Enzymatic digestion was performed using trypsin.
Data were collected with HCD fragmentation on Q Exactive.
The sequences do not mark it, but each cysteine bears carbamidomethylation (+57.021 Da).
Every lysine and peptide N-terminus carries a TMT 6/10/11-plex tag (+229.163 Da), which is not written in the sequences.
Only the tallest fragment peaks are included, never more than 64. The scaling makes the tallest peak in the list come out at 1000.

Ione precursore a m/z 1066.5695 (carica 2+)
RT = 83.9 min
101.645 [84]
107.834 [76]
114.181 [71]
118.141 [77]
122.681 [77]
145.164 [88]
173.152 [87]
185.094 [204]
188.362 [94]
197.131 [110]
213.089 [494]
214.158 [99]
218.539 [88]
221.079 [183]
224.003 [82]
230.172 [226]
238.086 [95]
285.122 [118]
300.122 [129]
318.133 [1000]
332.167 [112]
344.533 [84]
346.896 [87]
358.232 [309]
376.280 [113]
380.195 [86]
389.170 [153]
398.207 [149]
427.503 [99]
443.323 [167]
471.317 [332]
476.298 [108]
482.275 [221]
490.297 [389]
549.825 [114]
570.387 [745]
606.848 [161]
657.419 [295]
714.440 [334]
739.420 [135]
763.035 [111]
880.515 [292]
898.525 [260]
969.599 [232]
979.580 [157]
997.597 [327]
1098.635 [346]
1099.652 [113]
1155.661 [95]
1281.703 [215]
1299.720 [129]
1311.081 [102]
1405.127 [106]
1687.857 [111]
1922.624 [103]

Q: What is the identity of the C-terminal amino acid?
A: It is serine (S).

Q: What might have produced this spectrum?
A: QIVSGPSVTGGSITVMAPDS
Match confidence: 99%
Other contenders: none close

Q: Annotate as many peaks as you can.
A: 185.094 -> int PS | 213.089 -> int PD | 221.079 -> y2 | 230.172 -> intact tag | 300.122 -> y3-18 | 318.133 -> y3 | 332.167 -> int TVM | 358.232 -> b1 | 389.170 -> y4 | 443.323 -> a2 | 471.317 -> b2 | 570.387 -> b3 | 657.419 -> b4 | 714.440 -> b5 | 880.515 -> b7-18 | 898.525 -> b7 | 969.599 -> a8 | 979.580 -> b8-18 | 997.597 -> b8 | 1098.635 -> b9 | 1155.661 -> b10 | 1281.703 -> b12-18 | 1299.720 -> b12

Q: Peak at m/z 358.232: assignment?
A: The ion at m/z 358.232 is b1, corresponding to the first residue (Q), charge 1+.

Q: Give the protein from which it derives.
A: Keratin, type II cuticular Hb5 (Krt85, Q9Z2T6, Mus musculus), residues 466 to 485.

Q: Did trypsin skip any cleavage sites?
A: Missed sites: 0.

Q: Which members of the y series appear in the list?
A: y2, y3 and y4.